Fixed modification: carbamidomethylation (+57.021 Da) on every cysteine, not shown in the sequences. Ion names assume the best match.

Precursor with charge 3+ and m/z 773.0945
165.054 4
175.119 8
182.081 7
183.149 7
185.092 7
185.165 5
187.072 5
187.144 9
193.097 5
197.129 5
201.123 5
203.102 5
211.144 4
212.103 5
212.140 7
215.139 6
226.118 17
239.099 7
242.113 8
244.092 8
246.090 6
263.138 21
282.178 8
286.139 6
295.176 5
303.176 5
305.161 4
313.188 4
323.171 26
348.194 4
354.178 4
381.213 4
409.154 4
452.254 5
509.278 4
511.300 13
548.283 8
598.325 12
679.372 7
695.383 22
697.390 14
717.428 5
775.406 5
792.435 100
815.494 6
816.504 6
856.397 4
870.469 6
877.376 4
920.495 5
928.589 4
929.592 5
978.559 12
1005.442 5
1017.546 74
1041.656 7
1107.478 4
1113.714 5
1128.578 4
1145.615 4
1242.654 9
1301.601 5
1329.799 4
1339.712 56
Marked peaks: 175.119: y1 +R, 511.300: y5, 695.383: y7 +PS, 348.194: y7(2+), 792.435: y8 +P, 920.495: y10 +GA, 1017.546: y11 +P, 509.278: y11(2+), 1145.615: y12 +Q, 1242.654: y13 +P, 1339.712: y14 +P, 187.072: b2 +EG, 286.139: b3 +V, 598.325: b6 +LAQ, 697.390: b7 +V, 978.559: b10 +PLA, 775.406: y8-17, 1128.578: y12-17, 381.213: b4-18, 452.254: b5-18, 679.372: b7-18, 183.149: internal PL-28, 185.092: internal PS, 197.129: internal VP, 211.144: internal PL, 226.118: internal PQ, 313.188: internal LAQ, 323.171: internal PPQ, 354.178: internal QPGA, 548.283: internal PPQPGA
Top hit: EGVLAQVPLAPPQPGAPPSPAPAR, almost certain, 99%
PTMs: none
Elemental formula: C105H169N29O30
Explained intensity: 69%
Cleavages seen: 13 of 23
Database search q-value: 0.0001

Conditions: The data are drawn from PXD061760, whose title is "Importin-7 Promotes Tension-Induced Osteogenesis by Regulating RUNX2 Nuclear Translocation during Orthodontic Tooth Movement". Sample source (organism): Rattus norvegicus. Sample details: material: bone marrow mesenchymal stem cells (lysate); pull-down: anti-IPO7 antibody; extract: immunoprecipitate. Proteins were digested with trypsin. The instrument used was Q Exactive. Peaks come from MaxQuant's processed lists, in which most multiply charged fragments are given as 1+.